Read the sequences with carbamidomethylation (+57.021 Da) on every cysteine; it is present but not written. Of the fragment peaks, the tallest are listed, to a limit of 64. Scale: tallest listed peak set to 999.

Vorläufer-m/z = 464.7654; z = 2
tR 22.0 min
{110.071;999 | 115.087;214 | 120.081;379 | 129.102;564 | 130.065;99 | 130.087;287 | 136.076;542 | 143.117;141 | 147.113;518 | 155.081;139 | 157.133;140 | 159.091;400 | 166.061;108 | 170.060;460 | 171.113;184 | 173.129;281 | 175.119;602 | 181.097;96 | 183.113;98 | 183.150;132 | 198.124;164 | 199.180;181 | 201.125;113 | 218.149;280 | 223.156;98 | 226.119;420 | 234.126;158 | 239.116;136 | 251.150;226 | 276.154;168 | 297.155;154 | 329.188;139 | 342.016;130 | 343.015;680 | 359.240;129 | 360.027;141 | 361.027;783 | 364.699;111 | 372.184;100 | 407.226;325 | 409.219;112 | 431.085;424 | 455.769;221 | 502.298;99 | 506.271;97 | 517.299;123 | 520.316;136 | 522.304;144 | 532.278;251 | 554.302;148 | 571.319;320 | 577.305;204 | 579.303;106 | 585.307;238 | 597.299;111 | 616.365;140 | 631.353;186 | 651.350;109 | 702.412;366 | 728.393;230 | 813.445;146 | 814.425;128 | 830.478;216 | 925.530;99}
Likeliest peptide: GTLHLPYK [tentative, 55%]
Measured neutral mass: 927.516 Da
Ions assigned:
* 110.071 = immonium H
* 129.102 = y1-H2O
* 130.087 = y1-NH3
* 136.076 = immonium Y
* 147.113 = y1
* 329.188 = y5(2+)
* 407.226 = y3
* 409.219 = b4
* 455.769 = precursor-H2O(2+)
* 520.316 = y4
* 522.304 = b5

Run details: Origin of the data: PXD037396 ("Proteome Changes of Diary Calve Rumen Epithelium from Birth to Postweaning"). The sample originates from Bos taurus. Experimental condition: strain: Holstein; material: rumen epithelium. Proteins were digested with trypsin. Which instrument and fragmentation? Q Exactive HF and HCD.